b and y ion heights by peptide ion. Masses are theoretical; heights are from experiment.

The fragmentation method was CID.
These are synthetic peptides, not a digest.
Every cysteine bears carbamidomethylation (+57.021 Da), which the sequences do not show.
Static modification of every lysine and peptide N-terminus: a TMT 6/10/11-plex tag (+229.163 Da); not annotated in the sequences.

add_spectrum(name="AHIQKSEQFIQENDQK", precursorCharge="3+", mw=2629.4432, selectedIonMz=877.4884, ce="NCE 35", MZ=[1064.0654,820.9799,764.4378,504.3343,949.5305,862.4468,690.9036,626.8743,733.4042,990.5054,1097.0994,1165.6289,885.0092,1040.5574,1103.5895,1006.5519,376.2757,976.5281,1128.0947,438.2662,518.8370,619.3613,562.3530,551.3503,1250.6578,1378.7164,301.2073,679.4089,1252.7413,797.8992,1380.7999,1594.7910,552.2983,689.8618,754.3831,1036.6667,431.7270,1507.7590,1640.9524,495.7563,1123.6989,1527.8684], y=[100,81,79,53,40,29,28,25,24,22,18,18,17,17,14,13,11,11,11,10,10,10,8,7,7,7,6,5,5,4,4,4,3,3,3,3,2,2,2,1,1,1], assignment=["b14++","b10++","b9++","y2+","b12++","y5+","b8++","b7++","y4+","y6+","y14++","y15++","b11++","y13++","y7+","b13++","y1+","y12++","b15++","b2+","b5++","y3+","b6++","b3+","y8+","y9+","b1+","b4+","b7+","y11++","b8+","y11+","y7++","y9++","y10++","b5+","y5++","y10+","b10+","y6++","b6+","b9+"])

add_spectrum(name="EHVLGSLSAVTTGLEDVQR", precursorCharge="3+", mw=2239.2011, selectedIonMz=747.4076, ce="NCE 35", MZ=[611.8533,862.4750,816.4210,694.8726,797.9537,517.2729,969.5227,662.3771,1033.5520,1018.5164,562.3191,646.3155,917.4687,759.3995,526.8005,919.9885,1117.5848,712.9009,483.2845,303.1775,426.7425,595.3401,402.2459,708.4242,496.2717,965.5618,1222.6993,1275.6539,383.2265,638.3306,1123.6309,1188.6219,248.6395,559.2960,594.8146,765.4457,1052.5938,354.7157,359.2128,459.2380,509.7618,852.4777,872.9756,941.5051,298.1737,766.8994,823.4414], y=[100,100,88,73,60,59,53,51,48,47,43,43,33,29,17,17,16,14,10,8,8,7,6,6,5,5,5,5,4,4,4,4,3,3,3,3,3,2,2,2,2,2,2,2,1,1,1], assignment=["b10++","b15++","y7+","y13++","b14++","y4+","b17++","b11++","b18++","y9+","b9++","y5+","y8+","y6+","b8++","b16++","y10+","b12++","b7++","y2+","b6++","b3+","y3+","b4+","b2+","b7+","b10+","y12+","b5++","y12++","b9+","y11+","b2++","y10++","y11++","b5+","b8+","b4++","b1+","y8++","y9++","b6+","y17++","y18++","b3++","y15++","y16++"])

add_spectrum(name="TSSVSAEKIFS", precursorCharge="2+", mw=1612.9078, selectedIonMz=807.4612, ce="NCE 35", MZ=[681.4056,624.8636,754.9399,1010.5720,891.4621,723.4603,505.2820,604.3503,691.3824,1283.7045,1109.6404,762.4195,923.5400,1196.6724,852.5028,331.2179,418.2499,642.3558,598.8398,1248.7200], y=[100,67,66,25,21,19,13,13,13,13,9,8,8,8,7,6,6,2,1,1], assignment=["b9++","b8++","b10++","y7+","b7+","y4+","b3+","b4+","b5+","y10+","y8+","b6+","y6+","y9+","y5+","b1+","b2+","y10++","y9++","b8+"])

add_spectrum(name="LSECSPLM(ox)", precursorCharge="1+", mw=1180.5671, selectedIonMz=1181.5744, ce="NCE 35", MZ=[1016.5284,806.3916,719.3596,559.3289,839.3274,903.4443,430.2863,376.1901,343.2543,463.2221,623.2527], y=[100,79,27,17,6,5,4,3,2,2,2], assignment=["b7+","b5+","b4+","b3+","y7+","b6+","b2+","y3+","b1+","y4+","y5+"])

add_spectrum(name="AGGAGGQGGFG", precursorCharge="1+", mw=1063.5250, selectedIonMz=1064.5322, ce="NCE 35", MZ=[728.3889,989.5002,842.4318,785.4103,486.2874,600.3303,543.3088,415.2502,764.3322,358.2288,301.2073,579.2521,707.3107,650.2892], y=[100,95,80,52,42,34,31,24,19,11,3,3,3,2], assignment=["b7+","b10+","b9+","b8+","b4+","b6+","b5+","b3+","y10+","b2+","b1+","y7+","y9+","y8+"])

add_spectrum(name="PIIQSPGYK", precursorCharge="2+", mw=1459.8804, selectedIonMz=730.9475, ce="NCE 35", MZ=[693.4133,681.4497,780.4453,553.3911,440.3070,768.4817,1021.5880,908.5039,376.2757,1085.6193,539.3391,1134.6720,596.3605,922.5559,511.2976], y=[100,69,62,51,46,45,37,29,24,15,9,8,7,6,2], assignment=["y4+","b4+","y5+","b3+","b2+","b5+","y7+","y6+","y1+","b8+","y2+","y8+","y3+","b7+","y7++"])